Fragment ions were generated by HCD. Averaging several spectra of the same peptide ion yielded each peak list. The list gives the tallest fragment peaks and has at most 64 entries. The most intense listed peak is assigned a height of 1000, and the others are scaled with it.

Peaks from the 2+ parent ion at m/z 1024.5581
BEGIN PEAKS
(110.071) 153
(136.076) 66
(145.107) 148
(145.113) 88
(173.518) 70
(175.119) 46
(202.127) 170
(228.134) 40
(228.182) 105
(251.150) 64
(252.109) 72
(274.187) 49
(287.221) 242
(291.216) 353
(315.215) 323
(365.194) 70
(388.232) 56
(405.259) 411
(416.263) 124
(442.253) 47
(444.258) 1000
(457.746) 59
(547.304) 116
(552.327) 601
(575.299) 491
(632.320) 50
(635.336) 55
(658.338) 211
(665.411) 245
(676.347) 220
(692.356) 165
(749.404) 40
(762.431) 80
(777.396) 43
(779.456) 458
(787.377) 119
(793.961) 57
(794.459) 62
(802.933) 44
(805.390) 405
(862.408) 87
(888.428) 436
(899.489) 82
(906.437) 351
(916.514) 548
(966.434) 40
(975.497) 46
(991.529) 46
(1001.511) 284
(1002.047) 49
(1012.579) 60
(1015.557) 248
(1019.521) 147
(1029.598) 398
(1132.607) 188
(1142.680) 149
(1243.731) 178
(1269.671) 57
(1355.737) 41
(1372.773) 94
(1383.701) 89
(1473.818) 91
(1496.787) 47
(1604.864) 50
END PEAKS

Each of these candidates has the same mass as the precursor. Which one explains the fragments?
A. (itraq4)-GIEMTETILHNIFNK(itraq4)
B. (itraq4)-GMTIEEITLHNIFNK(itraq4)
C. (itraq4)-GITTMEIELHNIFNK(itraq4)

Candidate A. Count of matched b and y ions: 26 for A, 20 for B and 18 for C.

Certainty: 99%
Assignments: immonium H at 110.071, tag ion at 145.107, int(NI) at 228.134, int(LH) at 251.150, int(HN) at 252.109, y1-NH3 at 274.187, a2 at 287.221, y1 at 291.216, b2 at 315.215, int(LHN) at 365.194, y2-NH3 at 388.232, y2 at 405.259, a3 at 416.263, b3 at 444.258, a4 at 547.304, y3 at 552.327, b4 at 575.299, b10++ at 635.336, b5-H2O at 658.338, y4 at 665.411, b5 at 676.347, b11++ at 692.356, y5-NH3 at 762.431, a6 at 777.396, y5 at 779.456, b6-H2O at 787.377, y12++ at 802.933, b6 at 805.390, b7-H2O at 888.428, y6-NH3 at 899.489, b7 at 906.437, y6 at 916.514, a8 at 991.529, b8-H2O at 1001.511, y7-NH3 at 1012.579, precursor-H2O++ at 1015.557, b8 at 1019.521, y7 at 1029.598, b9 at 1132.607, y8 at 1142.680, y9 at 1243.731, b10 at 1269.671, y10-NH3 at 1355.737, y10 at 1372.773, b11 at 1383.701, y11 at 1473.818, b12 at 1496.787, y12 at 1604.864